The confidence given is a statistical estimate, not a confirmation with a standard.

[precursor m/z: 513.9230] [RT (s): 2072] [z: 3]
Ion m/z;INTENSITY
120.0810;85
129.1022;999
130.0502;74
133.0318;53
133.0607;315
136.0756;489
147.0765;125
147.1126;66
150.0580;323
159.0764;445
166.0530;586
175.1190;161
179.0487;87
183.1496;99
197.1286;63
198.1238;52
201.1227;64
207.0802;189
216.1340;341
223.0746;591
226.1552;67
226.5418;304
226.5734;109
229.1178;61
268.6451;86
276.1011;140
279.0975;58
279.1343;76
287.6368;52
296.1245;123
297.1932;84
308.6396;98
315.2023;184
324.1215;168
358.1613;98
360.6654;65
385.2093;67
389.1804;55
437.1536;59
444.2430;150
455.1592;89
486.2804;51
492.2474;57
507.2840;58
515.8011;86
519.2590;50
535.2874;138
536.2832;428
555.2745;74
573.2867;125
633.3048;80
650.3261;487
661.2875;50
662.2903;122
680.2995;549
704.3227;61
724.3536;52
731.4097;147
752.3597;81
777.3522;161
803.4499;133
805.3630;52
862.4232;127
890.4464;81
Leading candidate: GRYSTDPINPYTR (90%)
Theoretical neutral mass: 1538.7478 Da; Bond coverage: 5 of 12; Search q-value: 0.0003; Neutral mass: 1538.747 Da; Cleavage: one end was not made by the enzyme; Residues the ladder does not order: G1-D6, P10-T12
Assignments: 680.2995 b6, 136.0756 imm(Y), 650.3261 y5, 536.2832 y4, 777.3522 b7, 175.1190 y1, 573.2867 y10-H2O^2, 662.2903 b6-H2O, 268.6451 y4^2, 633.3048 y5-NH3, 389.1804 b7^2, 519.2590 y4-NH3

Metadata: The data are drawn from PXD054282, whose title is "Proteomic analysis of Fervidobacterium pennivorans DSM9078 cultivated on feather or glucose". The sample is from Fervidobacterium pennivorans DSM 9078. Recorded for this sample: strain: DSM 9078; genome: CP003260. The digestion used trypsin. For these measurements the instrument was Orbitrap Exploris 480.